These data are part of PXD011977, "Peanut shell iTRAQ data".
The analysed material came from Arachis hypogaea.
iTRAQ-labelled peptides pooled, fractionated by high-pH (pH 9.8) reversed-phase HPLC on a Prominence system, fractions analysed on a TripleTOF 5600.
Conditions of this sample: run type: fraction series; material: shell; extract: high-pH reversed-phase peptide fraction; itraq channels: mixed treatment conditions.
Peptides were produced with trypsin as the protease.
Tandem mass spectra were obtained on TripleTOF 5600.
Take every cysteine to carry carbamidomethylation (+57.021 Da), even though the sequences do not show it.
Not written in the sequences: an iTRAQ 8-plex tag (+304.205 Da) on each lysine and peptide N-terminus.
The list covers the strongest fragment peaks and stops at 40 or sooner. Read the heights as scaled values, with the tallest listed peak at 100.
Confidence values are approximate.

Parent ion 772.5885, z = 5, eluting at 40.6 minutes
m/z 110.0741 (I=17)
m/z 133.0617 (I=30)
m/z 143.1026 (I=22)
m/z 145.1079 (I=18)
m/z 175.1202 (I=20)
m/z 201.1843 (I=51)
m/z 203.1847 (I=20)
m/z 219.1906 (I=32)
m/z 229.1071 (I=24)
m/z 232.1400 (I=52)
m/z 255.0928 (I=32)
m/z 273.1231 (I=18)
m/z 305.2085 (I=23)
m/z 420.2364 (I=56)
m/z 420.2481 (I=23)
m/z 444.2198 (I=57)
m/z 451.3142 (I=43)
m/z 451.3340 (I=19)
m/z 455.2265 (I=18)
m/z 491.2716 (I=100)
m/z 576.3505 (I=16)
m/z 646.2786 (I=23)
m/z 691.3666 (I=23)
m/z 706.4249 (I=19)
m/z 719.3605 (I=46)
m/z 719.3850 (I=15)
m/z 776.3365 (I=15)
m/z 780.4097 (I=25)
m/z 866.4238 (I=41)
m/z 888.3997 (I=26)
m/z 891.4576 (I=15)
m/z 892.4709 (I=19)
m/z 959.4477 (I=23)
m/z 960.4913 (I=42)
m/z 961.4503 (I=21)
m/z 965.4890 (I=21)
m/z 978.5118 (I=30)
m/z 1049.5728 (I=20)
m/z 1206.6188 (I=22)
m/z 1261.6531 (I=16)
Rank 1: DAPMFVVGVNEHEYKPELDIISNASCTTN - about even, 60%; else something unlisted - about even, 40%
Assignments:
110.0741,imm(H)
133.0617,y_1
305.2085,intact tag
420.2364,b_1
491.2716,b_2
691.3666,a_4
719.3605,b_4
866.4238,b_5
965.4890,b_6